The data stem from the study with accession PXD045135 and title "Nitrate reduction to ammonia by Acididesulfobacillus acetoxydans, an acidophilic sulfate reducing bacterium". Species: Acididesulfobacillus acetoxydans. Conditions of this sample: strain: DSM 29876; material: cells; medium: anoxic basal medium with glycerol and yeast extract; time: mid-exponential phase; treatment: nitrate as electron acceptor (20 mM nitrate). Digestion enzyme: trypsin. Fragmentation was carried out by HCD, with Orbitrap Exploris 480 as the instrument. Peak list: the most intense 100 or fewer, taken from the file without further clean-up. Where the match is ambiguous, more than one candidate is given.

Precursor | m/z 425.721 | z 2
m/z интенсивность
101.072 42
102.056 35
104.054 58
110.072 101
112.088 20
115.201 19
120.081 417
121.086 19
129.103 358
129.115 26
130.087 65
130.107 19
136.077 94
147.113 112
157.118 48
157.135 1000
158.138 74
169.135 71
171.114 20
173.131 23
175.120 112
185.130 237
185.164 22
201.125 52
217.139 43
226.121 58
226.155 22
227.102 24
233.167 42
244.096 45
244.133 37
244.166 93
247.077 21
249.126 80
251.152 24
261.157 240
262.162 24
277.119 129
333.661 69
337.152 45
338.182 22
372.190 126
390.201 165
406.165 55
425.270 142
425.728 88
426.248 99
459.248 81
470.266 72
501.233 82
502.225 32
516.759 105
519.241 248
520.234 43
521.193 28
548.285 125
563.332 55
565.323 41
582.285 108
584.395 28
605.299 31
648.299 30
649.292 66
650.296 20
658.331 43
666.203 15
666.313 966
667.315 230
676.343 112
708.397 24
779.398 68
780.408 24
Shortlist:
1. ALFEENK: 0.99
PTMs: none
Molecular formula: C38H59N9O13
Explained intensity: 68%
Bonds covered: 6 of 6
Protein's organism: Acididesulfobacillus acetoxydans
Residues whose order the peaks leave open: none
Peak labels: 102.06 (imm E), 120.08 (imm F), 121.09 (imm F isotope), 129.10 (y1-H2O), 130.09 (y1-NH3), 130.11 (y1-H2O isotope), 147.11 (y1), 157.14 (a2), 158.14 (a2 isotope), 185.13 (b2), 244.10 (internal EN), 244.13 (y2-NH3), 249.13 (internal FE-CO), 261.16 (y2), 262.16 (y2 isotope), 277.12 (internal FE), 333.66 (y5^2+), 372.19 (y3-H2O), 390.20 (y3), 406.17 (internal FEE), 501.23 (y4-H2O), 519.24 (y4), 648.30 (y5-H2O), 649.29 (y5-NH3), 650.30 (y5-NH3 isotope), 666.31 (y5), 667.32 (y5 isotope), 779.40 (y6), 780.41 (y6 isotope)